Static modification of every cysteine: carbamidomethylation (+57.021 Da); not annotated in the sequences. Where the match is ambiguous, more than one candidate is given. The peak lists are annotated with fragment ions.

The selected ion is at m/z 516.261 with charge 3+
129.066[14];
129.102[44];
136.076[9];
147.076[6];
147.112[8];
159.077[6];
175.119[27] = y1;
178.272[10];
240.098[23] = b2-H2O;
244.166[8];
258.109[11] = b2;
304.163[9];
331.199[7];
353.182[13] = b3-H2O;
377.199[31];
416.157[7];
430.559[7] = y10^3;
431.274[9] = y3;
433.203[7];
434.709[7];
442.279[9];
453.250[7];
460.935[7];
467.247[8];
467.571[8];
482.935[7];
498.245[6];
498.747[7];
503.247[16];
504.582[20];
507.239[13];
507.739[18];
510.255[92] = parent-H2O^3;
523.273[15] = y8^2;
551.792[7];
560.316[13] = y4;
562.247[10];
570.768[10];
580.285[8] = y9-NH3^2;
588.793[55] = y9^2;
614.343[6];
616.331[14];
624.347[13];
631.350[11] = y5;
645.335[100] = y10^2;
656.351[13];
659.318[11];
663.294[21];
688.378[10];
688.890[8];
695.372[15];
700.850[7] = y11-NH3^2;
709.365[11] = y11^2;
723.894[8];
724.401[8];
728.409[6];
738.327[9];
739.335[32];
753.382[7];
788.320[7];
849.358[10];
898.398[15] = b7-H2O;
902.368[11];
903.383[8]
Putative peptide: EQLMREEAEQKR (high)
Modified residues: none
Elemental formula: C62H107N21O23S
Explained intensity: 43%
Backbone bonds with an ion: 8 of 11
Organism: Mus musculus
Neutral mass: 1545.761 Da

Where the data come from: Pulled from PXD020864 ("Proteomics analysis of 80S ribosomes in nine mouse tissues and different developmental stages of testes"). The sample material stems from Mus musculus. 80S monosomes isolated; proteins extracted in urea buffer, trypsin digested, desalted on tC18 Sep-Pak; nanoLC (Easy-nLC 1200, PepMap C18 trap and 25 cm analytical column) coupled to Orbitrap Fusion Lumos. Recorded for this sample: material: testis; time: adult; extract: 80S ribosome (monosome) proteins. Digestion enzyme: trypsin. Instrument = Orbitrap Fusion Lumos; fragmentation = HCD.